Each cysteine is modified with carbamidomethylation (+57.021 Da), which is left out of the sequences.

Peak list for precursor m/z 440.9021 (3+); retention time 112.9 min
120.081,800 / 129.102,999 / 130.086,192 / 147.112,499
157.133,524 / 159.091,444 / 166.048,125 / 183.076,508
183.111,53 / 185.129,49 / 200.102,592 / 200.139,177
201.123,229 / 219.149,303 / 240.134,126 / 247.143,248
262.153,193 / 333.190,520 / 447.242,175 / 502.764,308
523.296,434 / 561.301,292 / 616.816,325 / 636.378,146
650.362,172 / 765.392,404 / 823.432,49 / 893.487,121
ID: AQVEKDGFIWK
How sure: 99%
Modifications: none | Formula: C62H93N15O17 | Theoretical neutral mass: 1319.6874 Da | Bonds covered: 6 of 10 | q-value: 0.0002 | From protein: Mannose/glucose ABC transporter, glucose-binding periplasmic protein (gtsA, Q88P38) | Organism: Pseudomonas putida | Residues whose order the peaks leave open: A1-Q2, V3-E4, G7-I9
Assignments: y1 = 147.112, y2 = 333.190, y5 = 650.362, y6 = 765.392, y7 = 893.487, y7^2 = 447.242, y9^2 = 561.301, b2 = 200.102, y1-H2O = 129.102, y1-NH3 = 130.086, y8-H2O^2 = 502.764, y10-NH3^2 = 616.816, b2-NH3 = 183.076, imm(F) = 120.081, imm(W) = 159.091

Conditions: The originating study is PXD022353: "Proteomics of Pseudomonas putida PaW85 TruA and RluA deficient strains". Sample source (organism): Pseudomonas putida KT2440. Experimental condition: strain: PaW85 (KT2440 isogenic); material: whole cells; genotype: wild type; medium: M9 glucose + casamino acids; time: mid-log phase. The digest was prepared with trypsin. Measurements were performed with LTQ Orbitrap XL as the instrument.